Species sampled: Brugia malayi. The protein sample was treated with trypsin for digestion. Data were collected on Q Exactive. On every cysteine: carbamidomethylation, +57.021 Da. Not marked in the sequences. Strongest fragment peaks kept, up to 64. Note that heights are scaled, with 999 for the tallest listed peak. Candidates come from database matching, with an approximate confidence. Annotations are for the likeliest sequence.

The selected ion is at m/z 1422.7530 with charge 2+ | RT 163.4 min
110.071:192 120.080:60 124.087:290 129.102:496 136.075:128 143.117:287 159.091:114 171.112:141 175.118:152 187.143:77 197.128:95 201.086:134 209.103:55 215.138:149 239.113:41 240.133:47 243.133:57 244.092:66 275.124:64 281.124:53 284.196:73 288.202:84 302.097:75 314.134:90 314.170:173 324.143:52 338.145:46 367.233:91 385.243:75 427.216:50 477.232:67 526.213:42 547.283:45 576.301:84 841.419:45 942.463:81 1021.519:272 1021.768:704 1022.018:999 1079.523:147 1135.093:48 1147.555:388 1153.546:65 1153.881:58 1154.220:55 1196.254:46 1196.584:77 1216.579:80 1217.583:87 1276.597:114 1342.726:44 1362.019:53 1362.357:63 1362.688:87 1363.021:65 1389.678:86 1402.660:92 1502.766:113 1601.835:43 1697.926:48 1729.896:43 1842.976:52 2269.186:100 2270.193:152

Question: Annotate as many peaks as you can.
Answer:
m/z 136.075: immonium Y
m/z 175.118: y(1)
m/z 201.086: b(2)
m/z 314.134: internal PDT
m/z 314.170: b(3)
m/z 427.216: internal PDTI
m/z 477.232: b(4)
m/z 547.283: y(5)
m/z 576.301: b(5)
m/z 1135.093: y(21)++
m/z 1147.555: y(11)
m/z 1276.597: y(12)
m/z 1342.726: b(12)
m/z 1389.678: y(13)
m/z 1502.766: y(14)
m/z 1601.835: y(15)
m/z 1697.926: b(15)
m/z 1729.896: y(16)
m/z 1842.976: y(17)
m/z 2269.186: y(21)
m/z 2270.193: y(21) isotope

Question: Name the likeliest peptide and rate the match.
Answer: AEIYVPDTIIQVLLEPSSESISLGDR
Estimated probability: 0.99

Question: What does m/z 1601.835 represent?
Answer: m/z 1601.835 is assigned as y(15), that is, the last 15 residues (VLLEPSSESISLGDR), charge 1+.

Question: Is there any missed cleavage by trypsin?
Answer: Zero.

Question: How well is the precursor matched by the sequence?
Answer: By calculation the m/z is 1422.7475, which means an error of +3.9 ppm.

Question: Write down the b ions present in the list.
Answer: b2, b3, b4, b5, b12 and b15.